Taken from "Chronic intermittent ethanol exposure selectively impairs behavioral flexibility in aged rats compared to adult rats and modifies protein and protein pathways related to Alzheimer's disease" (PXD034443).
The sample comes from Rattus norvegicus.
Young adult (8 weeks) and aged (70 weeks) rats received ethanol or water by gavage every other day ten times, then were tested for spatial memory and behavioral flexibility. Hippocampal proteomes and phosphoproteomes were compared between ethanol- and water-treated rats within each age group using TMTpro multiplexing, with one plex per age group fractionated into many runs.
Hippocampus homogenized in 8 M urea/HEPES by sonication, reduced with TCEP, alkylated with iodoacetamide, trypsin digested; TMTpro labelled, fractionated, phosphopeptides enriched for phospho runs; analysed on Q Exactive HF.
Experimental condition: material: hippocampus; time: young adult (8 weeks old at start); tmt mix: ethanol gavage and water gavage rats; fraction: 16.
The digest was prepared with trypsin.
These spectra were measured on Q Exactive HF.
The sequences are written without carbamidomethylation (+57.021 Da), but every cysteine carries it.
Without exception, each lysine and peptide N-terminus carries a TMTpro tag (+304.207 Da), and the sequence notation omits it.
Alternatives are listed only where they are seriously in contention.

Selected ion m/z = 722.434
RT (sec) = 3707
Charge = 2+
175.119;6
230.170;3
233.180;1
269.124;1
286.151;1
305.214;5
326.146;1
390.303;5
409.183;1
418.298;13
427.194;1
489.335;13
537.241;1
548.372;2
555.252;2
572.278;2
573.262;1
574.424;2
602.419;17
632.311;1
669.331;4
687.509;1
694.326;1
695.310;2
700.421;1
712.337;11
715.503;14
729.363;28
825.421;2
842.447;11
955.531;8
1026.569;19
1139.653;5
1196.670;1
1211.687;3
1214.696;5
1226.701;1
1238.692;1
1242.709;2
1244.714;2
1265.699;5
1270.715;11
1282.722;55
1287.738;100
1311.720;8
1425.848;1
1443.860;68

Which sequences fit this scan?
LAIIPGGGGTQR
Confidence: 99%

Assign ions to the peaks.
1443.860,parent+
729.363,y8+
1026.569,y11+
602.419,b3+
715.503,b4+
489.335,b2+
418.298,b1+
712.337,y8-NH3+
842.447,y9+
955.531,y10+
175.119,y1+
390.303,a1+
305.214,cleaved tag
574.424,a3+
825.421,y9-NH3+
632.311,y7+
687.509,a4+
269.124,int(PGGG)
326.146,int(PGGGG)
286.151,y2-NH3+
427.194,int(PGGGGT)

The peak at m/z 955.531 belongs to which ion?
The ion at m/z 955.531 is y10+, corresponding to the last 10 residues (IIPGGGGTQR), charge 1+.

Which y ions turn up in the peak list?
y1, y7, y8, y9, y10 and y11.